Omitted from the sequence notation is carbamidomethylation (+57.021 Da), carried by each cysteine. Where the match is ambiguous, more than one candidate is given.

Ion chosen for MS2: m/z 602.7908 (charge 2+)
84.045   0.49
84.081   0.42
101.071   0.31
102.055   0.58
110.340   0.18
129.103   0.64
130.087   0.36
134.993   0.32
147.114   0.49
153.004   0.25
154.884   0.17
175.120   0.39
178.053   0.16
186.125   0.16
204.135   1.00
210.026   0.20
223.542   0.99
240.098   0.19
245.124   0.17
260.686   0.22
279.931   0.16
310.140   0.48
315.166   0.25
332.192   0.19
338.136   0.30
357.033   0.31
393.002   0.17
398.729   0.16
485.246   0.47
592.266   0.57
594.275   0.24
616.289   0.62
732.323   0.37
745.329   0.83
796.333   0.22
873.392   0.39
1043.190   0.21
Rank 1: NRDVMEQQGK (prob. 99%)
PTMs: none; Calculated monoisotopic mass: 1203.5666 Da; Intensity explained: 55%; Organism: Saccharomyces cerevisiae; Observed mass: 1203.567 Da; Order not fixed by the main ion series: N1-V4
Assigned peaks:
147.114  y1
204.135  y2
332.192  y3
485.246  b4
616.289  b5
745.329  b6
873.392  b7
129.103  y1-H2O
130.087  y1-NH3
186.125  y2-H2O
315.166  y3-NH3
594.275  prec-NH3^2+
84.045  immonium E-H2O
84.081  immonium K-NH3
101.071  immonium Q
102.055  immonium E

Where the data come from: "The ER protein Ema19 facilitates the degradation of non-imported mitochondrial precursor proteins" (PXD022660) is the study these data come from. Species in the dataset: Chlamydomonas reinhardtii and Saccharomyces cerevisiae. The sample: material: cell lysate; medium: full medium with 2% glucose; extract: GFP-Trap co-immunoprecipitation, on-bead tryptic digest. Digestion protease: trypsin. Spectrometer: Q Exactive HF. Multiply charged fragments may be listed at their singly charged m/z, since the data were charge-deconvoluted.